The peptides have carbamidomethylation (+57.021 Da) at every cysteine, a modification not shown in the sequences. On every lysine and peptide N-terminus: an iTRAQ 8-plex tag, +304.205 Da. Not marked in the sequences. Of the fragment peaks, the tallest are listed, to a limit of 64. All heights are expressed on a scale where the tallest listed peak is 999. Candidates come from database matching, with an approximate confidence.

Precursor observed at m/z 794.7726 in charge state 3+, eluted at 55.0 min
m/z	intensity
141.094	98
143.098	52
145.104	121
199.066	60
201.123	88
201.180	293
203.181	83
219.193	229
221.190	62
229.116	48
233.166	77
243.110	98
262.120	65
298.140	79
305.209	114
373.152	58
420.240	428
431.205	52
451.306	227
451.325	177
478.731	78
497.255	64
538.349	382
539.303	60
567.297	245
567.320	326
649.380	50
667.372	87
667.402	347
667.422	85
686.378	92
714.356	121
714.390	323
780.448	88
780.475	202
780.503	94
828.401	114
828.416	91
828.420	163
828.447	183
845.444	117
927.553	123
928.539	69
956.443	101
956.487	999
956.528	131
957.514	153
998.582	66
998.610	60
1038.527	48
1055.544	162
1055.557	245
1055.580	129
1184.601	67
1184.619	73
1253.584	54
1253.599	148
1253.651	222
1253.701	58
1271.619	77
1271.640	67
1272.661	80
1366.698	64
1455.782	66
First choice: DFFNQVESLAFLESK (99%)
Modified residues: only the fixed ones
Calculated mass: 2381.2728 Da
Share of listed intensity explained: 49%
Backbone bonds with an ion: 14 of 14
Order taken from the database: none
Assigned peaks:
- int(SL), 201.123
- int(NQ), 243.110
- int(FN), 262.120
- b1, 420.240
- y1, 451.325
- y2, 538.349
- a2, 539.303
- b2, 567.297
- y3-H2O, 649.380
- y3, 667.402
- a3, 686.378
- b3, 714.390
- y4, 780.475
- b4, 828.420
- y5, 927.553
- b5, 956.487
- y6, 998.582
- b6-NH3, 1038.527
- b6, 1055.544
- b7, 1184.601
- b8-H2O, 1253.599
- b8, 1271.619
- b9-H2O, 1366.698

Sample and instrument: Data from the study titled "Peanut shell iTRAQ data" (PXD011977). The analysed material came from Arachis hypogaea. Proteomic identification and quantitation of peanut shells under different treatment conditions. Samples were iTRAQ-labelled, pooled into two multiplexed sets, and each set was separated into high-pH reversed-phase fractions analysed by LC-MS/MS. The sample: run type: fraction series; material: shell; extract: high-pH reversed-phase peptide fraction; itraq channels: mixed treatment conditions. The proteins underwent trypsin digestion. The instrument was TripleTOF 5600.